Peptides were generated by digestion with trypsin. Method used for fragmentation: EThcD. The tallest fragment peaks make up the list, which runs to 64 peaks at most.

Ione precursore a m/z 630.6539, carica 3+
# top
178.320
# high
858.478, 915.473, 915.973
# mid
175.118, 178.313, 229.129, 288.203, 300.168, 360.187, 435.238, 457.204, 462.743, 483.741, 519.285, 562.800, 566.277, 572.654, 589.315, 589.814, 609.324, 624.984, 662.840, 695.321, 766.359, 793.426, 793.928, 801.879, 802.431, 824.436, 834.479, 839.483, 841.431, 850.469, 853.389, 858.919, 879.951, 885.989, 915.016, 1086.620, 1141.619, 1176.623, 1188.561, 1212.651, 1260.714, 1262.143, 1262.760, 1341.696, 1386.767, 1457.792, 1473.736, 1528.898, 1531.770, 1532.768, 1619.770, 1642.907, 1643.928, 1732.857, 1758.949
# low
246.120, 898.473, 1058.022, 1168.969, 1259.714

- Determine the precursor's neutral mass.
  By the relation M = (m/z − 1.00728) × 3, M is 1888.940 Da.

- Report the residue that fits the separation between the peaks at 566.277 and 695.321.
  Observed 129.044, residue mass 129.043, matched to glutamate (E).

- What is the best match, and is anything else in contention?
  {"DQVNPGSLILSAEMM(ox)LR": 0.90, "DQVNPGSLILSAEM(ox)MLR": 0.05}

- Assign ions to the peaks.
  175.118 = y1, 288.203 = y2, 360.187 = c3, 435.238 = y3, 457.204 = b4, 483.741 = y8++, 566.277 = y4, 695.321 = y5, 766.359 = y6, 853.389 = y7, 879.951 = z16++, 1141.619 = c11, 1176.623 = z10, 1212.651 = c12, 1341.696 = c13, 1531.770 = z14, 1532.768 = z14+H, 1619.770 = c15, 1732.857 = c16

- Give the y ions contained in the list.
  y1, y2, y3, y4, y5, y6, y7 and y8.

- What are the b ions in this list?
  b4.

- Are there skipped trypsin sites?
  Count: 0.

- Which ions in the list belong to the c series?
  c3, c11, c12, c13, c15 and c16.